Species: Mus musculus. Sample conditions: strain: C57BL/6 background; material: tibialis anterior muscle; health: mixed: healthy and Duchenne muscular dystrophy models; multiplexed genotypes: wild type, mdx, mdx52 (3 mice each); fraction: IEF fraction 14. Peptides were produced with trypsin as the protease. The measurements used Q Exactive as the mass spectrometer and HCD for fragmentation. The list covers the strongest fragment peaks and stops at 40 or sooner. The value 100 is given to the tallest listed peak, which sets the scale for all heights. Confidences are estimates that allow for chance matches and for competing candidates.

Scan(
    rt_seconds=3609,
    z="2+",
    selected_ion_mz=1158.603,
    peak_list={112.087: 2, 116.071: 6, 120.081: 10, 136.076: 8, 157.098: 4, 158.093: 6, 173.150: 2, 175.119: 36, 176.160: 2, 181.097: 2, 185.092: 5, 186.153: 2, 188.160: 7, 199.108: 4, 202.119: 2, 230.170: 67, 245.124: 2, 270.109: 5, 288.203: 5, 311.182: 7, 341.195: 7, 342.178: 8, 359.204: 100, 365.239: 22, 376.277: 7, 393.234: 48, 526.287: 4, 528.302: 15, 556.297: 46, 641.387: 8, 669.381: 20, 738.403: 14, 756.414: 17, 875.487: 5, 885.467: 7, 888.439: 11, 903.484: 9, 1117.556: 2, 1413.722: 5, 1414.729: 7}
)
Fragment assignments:
112.087,Imm-R-NH3
120.081,Imm-F
136.076,Imm-Y
157.098,internal PS-CO
158.093,y1-NH3
175.119,y1
181.097,internal PT-H2O
185.092,internal PS
199.108,internal PT
230.170,cleaved tag
245.124,y2-NH3
341.195,y3-H2O
342.178,y3-NH3
359.204,y3
365.239,a1
393.234,b1
526.287,internal PTVLD
528.302,a2
556.297,b2
641.387,a3
669.381,b3
738.403,b4-H2O
756.414,b4
875.487,a5
885.467,b5-H2O
888.439,y8
903.484,b5
1413.722,y13
1414.729,y13 iso1
Sequence: (+229.16)-YYISFPTVLDITAEDPSR, high
Calculated monoisotopic mass: 2315.1888 Da
Explained intensity: 91%
Bond coverage: 8 of 17
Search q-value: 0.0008
Organism: Mus musculus
Neutral mass: 2315.191 Da
Order not shown by the fragments: P6-D10, I11-D15, P16-S17